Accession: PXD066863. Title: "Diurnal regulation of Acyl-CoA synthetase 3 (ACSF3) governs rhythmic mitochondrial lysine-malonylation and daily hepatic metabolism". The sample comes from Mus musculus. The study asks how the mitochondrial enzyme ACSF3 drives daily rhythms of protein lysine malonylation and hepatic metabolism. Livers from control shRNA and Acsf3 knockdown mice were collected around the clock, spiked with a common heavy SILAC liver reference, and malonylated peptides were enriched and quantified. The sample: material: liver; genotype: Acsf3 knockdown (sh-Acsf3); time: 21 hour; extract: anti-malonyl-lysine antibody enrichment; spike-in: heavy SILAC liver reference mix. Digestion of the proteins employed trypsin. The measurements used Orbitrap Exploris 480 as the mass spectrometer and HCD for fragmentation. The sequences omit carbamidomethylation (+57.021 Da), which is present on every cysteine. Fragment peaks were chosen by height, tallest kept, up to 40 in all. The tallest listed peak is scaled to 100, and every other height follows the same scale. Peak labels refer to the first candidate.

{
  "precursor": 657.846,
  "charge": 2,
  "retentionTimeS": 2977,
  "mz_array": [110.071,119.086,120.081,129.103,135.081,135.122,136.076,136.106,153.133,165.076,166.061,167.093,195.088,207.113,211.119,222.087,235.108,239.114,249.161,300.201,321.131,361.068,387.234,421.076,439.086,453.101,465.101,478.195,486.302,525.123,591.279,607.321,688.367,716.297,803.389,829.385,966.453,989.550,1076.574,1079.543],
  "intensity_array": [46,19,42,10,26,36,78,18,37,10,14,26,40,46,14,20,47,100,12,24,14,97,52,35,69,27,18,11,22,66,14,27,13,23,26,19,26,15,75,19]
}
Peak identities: y(1) = 153.133 | y(2) = 300.201 | y(3) = 387.234 | y(4) = 486.302 | y(8) = 989.550 | y(9) = 1076.574 | y(10)(2+) = 607.321 | b(2) = 239.114 | b(6) = 716.297 | b(7) = 829.385 | y(1)-H2O = 135.122 | y(1)-NH3 = 136.106 | a(2) = 211.119 | int(SDQF) = 478.195 | imm. H = 110.071 | imm. F = 120.081
What it could be: {"THSDQFLVSFK[+6.0201]": "99%"}
Matched intensity: 42%
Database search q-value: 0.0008
Source protein: ATP synthase F(1) complex subunit gamma, mitochondrial (Atp5f1c, Q91VR2)
Measured neutral mass: 1313.677 Da